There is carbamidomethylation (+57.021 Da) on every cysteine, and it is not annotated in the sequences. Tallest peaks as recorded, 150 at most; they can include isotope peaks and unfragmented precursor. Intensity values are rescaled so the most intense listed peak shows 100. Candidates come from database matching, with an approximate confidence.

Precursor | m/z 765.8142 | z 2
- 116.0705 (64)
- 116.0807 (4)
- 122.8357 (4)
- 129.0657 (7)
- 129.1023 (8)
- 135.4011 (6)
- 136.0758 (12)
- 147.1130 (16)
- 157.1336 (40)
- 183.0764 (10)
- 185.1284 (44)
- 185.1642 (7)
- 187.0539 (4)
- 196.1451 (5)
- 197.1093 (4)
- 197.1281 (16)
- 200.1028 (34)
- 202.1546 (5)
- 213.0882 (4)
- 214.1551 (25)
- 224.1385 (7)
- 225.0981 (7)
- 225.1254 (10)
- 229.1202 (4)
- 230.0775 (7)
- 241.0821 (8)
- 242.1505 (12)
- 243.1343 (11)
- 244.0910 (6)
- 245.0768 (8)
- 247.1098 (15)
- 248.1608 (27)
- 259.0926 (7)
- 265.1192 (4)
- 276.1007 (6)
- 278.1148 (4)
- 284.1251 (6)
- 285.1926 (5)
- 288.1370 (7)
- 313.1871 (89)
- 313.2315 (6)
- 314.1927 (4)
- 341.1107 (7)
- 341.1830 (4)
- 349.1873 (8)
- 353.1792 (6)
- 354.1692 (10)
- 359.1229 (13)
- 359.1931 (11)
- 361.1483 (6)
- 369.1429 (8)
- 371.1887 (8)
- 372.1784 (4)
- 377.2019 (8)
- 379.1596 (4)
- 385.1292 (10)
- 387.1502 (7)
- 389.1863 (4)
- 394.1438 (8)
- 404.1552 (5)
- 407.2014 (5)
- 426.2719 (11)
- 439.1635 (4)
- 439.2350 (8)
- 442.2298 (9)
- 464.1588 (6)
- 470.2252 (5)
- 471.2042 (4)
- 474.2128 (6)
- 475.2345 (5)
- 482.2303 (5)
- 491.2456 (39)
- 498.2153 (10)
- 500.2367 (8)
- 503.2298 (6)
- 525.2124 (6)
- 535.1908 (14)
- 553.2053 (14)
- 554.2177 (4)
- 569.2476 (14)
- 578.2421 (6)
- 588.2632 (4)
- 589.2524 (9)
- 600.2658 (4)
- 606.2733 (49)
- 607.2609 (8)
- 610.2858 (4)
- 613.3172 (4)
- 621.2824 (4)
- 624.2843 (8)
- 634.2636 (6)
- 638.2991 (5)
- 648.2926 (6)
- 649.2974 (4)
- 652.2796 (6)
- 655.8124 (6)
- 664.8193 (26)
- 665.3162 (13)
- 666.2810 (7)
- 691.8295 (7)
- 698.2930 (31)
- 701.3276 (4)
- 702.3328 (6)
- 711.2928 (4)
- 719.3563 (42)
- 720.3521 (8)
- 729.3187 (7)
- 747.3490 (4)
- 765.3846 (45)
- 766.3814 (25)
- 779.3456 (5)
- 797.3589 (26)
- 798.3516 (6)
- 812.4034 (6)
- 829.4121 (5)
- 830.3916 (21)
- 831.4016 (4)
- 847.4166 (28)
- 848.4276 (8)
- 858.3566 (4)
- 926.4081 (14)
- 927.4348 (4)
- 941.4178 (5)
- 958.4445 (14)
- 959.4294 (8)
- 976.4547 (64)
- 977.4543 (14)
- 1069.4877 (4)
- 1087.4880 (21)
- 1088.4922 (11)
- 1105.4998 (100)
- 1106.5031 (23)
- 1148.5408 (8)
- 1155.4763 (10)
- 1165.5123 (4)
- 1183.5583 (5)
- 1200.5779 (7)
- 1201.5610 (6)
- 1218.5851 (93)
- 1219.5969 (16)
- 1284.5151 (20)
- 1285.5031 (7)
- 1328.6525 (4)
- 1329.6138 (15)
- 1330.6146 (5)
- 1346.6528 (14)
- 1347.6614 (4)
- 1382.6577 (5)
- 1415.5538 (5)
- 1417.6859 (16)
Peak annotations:
- y1 +P, 116.07
- y2 +M, 247.11
- b2 +SH, 225.10
- b3 +C, 385.13
- b4 +I, 498.22
- b5 +A, 569.25
- b6 +E, 698.29
- b7 +V, 797.36
- b8 +E, 926.41
- b10 +ND, 1155.48
- b10++, 578.24
- b11 +E, 1284.52
- b12 +M, 1415.55
- b7-H2O, 779.35
Interpretation: SHCIAEVENDEMP
Estimated confidence: strong, 90%
Could also be: none
Modified residues: only the fixed ones; Chemical formula: C61H95N17O25S2; Precursor mass error: +0.8 ppm; Bonds covered: 10 of 12; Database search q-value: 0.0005; From protein: Albumin (ALB, P02768); Protein positions: 311-323; Species: Homo sapiens; Neutral mass: 1529.614 Da; Termini: one end was not made by the enzyme

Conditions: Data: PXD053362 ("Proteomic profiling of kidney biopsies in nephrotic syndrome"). Sample species: Homo sapiens. FFPE biopsy sections laser-microdissected (glomeruli, tubulointerstitium); SDS lysis with ultrasonication, S-Trap trypsin digestion, Oligo R3 desalting; nanoLC on CSH C18 column with UltiMate 3000 coupled to Orbitrap Exploris 480, label-free DDA, MaxQuant. The sample: material: laser-microdissected kidney biopsy tissue (FFPE); clinical group: idiopathic nephrotic syndrome. Digestion of the proteins employed trypsin. The peptide ions were fragmented by HCD; the mass spectrometer was Orbitrap Exploris 480.